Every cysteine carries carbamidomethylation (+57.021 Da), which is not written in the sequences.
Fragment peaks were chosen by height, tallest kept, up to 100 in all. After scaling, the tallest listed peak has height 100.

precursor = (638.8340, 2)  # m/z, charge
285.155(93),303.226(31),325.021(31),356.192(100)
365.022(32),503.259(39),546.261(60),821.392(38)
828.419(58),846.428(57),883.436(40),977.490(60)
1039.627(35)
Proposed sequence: GVQAFITEMLAP
Conf.: 75%
Fragment assignments:
285.155,b3
356.192,b4
503.259,b5
828.419,b8-H2O
846.428,b8
977.490,b9

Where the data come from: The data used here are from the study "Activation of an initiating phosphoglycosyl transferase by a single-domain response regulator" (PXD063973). The sample material stems from Myxococcus xanthus DK 1622. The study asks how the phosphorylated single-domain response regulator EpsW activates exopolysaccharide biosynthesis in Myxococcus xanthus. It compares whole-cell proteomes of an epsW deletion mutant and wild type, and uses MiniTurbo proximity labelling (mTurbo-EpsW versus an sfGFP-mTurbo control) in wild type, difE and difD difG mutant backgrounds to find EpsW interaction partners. Digestion enzyme: trypsin. Precursors were fragmented using HCD; instrument: Orbitrap Exploris 480.